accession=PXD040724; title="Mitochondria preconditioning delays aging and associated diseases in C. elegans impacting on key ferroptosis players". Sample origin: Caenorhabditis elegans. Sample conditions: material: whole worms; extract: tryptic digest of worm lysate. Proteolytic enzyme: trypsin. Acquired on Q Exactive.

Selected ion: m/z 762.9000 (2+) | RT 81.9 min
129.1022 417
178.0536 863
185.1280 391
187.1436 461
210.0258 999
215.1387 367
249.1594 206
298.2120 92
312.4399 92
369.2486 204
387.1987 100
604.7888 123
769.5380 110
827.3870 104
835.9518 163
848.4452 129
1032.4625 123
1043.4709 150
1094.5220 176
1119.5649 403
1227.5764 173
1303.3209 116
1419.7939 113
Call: LAIALSESEDLAHR
Chance of being right: 90%
Other candidates: -
PTMs: none
Formula: C65H109N19O23
Calculated monoisotopic mass: 1523.7944 Da
Share of listed intensity explained: 14%
Bond coverage: 4 of 13
Taxon: Caenorhabditis elegans
Precursor neutral mass: 1523.785 Da
Residues whose order the peaks leave open: L1-A2, S6-R14
Ion assignments:
129.1022 417 unassigned
178.0536 863 unassigned
185.1280 391 b2
187.1436 461 unassigned
210.0258 999 unassigned
215.1387 367 unassigned
249.1594 206 unassigned
298.2120 92 b3
312.4399 92 unassigned
369.2486 204 b4
387.1987 100 unassigned
604.7888 123 unassigned
769.5380 110 unassigned
827.3870 104 unassigned
835.9518 163 unassigned
848.4452 129 unassigned
1032.4625 123 unassigned
1043.4709 150 y9
1094.5220 176 unassigned
1119.5649 403 unassigned
1227.5764 173 unassigned
1303.3209 116 unassigned
1419.7939 113 unassigned